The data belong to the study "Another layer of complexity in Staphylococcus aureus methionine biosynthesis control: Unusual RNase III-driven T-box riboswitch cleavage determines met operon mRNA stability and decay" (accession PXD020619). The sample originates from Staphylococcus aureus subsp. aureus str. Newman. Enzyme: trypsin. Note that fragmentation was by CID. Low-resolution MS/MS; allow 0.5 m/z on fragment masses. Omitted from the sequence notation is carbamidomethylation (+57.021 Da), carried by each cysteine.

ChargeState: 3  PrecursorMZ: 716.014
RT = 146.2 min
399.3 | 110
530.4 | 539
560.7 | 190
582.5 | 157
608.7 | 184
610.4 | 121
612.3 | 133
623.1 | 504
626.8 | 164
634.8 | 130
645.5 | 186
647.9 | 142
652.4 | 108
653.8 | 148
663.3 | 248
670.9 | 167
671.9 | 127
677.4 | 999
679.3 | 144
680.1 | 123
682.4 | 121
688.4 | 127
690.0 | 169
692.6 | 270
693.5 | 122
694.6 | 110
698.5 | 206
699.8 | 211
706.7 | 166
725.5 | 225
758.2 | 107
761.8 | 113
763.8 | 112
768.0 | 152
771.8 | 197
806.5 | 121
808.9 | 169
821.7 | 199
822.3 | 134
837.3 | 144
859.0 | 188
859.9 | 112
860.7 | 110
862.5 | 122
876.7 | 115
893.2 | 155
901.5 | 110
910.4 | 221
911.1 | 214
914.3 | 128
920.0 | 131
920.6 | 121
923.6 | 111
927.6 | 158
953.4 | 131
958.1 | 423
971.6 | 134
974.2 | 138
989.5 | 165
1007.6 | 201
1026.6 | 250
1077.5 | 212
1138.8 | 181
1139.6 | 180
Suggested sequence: VSFDYIDWINSEFGQIGR (0.99)
Theoretical neutral mass: 2145.0167 Da
Backbone bonds with an ion: 9 of 17
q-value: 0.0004
Protein match: Uncharacterized protein (NWMN_0229, A0A0H3K5X4)
Taxon: Staphylococcus aureus
Identified fragments: y5 at 530.4 | b5 at 612.3 | b11(2+) at 670.9 | y6 at 677.4 | b6 at 725.5 | y13(2+) at 768.0 | y7 at 806.5 | b13(2+) at 808.9 | b15(2+) at 901.5 | b16(2+) at 958.1 | y9 at 1007.6 | b8 at 1026.6